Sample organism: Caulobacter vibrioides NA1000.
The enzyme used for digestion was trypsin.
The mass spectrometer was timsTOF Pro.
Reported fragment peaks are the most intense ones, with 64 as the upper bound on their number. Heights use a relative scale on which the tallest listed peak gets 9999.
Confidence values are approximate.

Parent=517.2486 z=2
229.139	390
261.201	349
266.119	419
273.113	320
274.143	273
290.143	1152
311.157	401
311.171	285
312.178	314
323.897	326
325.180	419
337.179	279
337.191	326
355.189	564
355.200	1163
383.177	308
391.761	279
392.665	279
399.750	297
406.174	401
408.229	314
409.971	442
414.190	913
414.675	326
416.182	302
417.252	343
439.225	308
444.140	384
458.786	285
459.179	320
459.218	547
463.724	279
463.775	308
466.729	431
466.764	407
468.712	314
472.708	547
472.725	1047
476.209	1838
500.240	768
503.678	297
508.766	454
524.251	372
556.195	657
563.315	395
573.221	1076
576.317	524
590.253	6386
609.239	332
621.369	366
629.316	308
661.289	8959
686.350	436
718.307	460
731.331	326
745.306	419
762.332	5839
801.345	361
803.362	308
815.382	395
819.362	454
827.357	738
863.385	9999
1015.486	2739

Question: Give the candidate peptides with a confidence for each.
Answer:
1. AVTTANADDR	confident, 99%

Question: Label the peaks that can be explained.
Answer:
290.143: y2
355.200: b4-H2O
459.179: y4-NH3
472.725: y9-H2O 2+
476.209: y4
573.221: y5-NH3
590.253: y5
629.316: b7
661.289: y6
745.306: y7-NH3
762.332: y7
863.385: y8

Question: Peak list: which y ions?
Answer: y2, y4, y5, y6, y7 and y8.

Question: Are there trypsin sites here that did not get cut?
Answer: The peptide contains none.